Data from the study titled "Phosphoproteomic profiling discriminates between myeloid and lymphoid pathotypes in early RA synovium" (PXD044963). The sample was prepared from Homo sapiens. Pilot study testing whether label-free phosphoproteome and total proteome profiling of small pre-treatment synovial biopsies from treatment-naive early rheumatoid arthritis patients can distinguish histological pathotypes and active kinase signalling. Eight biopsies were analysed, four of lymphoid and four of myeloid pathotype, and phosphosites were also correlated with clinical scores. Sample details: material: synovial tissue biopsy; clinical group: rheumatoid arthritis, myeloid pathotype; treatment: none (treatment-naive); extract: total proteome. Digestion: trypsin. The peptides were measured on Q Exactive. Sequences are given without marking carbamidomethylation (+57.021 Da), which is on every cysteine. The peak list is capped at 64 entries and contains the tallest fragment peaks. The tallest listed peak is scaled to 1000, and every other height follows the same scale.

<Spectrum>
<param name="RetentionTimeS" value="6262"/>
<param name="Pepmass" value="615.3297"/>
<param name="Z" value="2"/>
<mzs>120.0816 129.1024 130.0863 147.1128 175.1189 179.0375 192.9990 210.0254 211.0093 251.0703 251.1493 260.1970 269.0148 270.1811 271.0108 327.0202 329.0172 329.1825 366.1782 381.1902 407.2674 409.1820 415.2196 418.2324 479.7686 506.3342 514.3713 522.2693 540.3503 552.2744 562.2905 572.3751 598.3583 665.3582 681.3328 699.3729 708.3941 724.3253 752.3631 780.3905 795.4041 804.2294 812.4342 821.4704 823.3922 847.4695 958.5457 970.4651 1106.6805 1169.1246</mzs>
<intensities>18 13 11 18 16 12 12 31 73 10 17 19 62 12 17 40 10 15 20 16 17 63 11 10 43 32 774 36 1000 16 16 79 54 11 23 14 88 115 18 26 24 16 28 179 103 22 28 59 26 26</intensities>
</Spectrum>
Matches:
1. (carb)-DLHLSDVFLK	0.75
Labelled peaks: 821.4704 -> y7 | 724.3253 -> b6 | 823.3922 -> b7 | 708.3941 -> y6 | 409.1820 -> b3 | 970.4651 -> b8 | 479.7686 -> y8(2+) | 522.2693 -> b4 | 506.3342 -> y4 | 958.5457 -> y8 | 795.4041 -> a7 | 260.1970 -> y2 | 147.1128 -> y1 | 120.0816 -> imm F | 407.2674 -> y3 | 381.1902 -> a3 | 129.1024 -> y1-18 | 130.0863 -> y1-17 | 415.2196 -> int. LSDV